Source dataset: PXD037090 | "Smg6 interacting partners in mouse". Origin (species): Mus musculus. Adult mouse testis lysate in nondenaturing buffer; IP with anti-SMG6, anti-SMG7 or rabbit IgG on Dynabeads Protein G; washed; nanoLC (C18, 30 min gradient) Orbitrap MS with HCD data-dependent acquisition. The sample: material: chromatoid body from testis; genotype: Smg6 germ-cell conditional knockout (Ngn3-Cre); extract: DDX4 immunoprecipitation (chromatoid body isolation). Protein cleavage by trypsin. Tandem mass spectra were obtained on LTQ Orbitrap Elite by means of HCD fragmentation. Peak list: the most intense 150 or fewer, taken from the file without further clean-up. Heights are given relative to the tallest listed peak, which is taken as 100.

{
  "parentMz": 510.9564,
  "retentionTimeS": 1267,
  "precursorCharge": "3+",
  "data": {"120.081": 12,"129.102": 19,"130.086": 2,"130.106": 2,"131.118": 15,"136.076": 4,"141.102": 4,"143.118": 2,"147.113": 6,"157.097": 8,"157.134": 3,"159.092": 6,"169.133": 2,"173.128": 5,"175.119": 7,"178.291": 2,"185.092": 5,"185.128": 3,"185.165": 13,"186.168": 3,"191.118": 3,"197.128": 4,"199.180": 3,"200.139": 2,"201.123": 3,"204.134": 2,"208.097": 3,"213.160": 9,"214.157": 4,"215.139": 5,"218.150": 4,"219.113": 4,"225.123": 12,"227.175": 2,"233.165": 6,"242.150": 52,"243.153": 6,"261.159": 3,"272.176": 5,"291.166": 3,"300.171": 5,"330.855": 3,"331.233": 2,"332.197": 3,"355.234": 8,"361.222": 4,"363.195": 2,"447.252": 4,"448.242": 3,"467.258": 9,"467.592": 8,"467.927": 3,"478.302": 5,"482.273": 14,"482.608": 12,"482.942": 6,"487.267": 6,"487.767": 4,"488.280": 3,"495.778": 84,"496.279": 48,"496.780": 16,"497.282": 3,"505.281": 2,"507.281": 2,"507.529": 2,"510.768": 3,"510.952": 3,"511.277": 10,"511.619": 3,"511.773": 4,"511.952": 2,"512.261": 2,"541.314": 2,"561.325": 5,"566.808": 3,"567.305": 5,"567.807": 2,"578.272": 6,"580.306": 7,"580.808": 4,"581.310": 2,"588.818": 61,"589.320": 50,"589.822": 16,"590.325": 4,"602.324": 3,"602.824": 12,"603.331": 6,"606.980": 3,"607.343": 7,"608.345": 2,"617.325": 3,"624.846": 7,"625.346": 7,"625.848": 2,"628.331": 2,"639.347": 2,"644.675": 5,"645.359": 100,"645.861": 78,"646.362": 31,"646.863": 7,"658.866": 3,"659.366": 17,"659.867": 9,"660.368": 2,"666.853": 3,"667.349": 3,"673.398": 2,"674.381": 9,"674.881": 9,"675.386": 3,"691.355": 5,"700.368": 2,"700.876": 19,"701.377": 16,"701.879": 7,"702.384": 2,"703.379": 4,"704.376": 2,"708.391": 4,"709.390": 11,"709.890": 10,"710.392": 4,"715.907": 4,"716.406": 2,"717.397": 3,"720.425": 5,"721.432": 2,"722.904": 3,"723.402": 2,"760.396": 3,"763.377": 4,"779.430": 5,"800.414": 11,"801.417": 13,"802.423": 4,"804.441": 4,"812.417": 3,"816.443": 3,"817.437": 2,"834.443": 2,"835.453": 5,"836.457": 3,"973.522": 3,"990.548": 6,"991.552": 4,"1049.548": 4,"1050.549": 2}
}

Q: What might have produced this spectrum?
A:
- LQIWPGYAASIRR: 0.99

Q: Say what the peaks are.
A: {"136.076": "imm(Y)", "159.092": "imm(W)", "173.128": "int(SI-CO)", "175.119": "y_1", "201.123": "int(SI)", "214.157": "a_2", "225.123": "b_2-NH3", "242.150": "b_2", "243.153": "b_2 iso1", "272.176": "int(IW-CO)", "300.171": "int(IW)", "355.234": "b_3", "447.252": "y_8²⁺", "487.267": "y_9-NH3²⁺", "487.767": "y_9-NH3²⁺ iso1", "495.778": "y_9²⁺", "496.279": "y_9²⁺ iso1", "496.780": "y_9²⁺ iso2", "497.282": "y_9²⁺ iso3", "505.281": "prec-NH3³⁺", "541.314": "b_4", "580.306": "y_10-NH3²⁺", "580.808": "y_10-NH3²⁺ iso1", "581.310": "y_10-NH3²⁺ iso2", "588.818": "y_10²⁺", "589.320": "y_10²⁺ iso1", "589.822": "y_10²⁺ iso2", "590.325": "y_10²⁺ iso3", "645.359": "y_11²⁺", "645.861": "y_11²⁺ iso1", "646.362": "y_11²⁺ iso2", "646.863": "y_11²⁺ iso3", "700.876": "y_12-NH3²⁺", "701.377": "y_12-NH3²⁺ iso1", "701.879": "y_12-NH3²⁺ iso2", "702.384": "y_12-NH3²⁺ iso3", "709.390": "y_12²⁺", "709.890": "y_12²⁺ iso1", "710.392": "y_12²⁺ iso2", "973.522": "y_9-NH3", "990.548": "y_9", "991.552": "y_9 iso1"}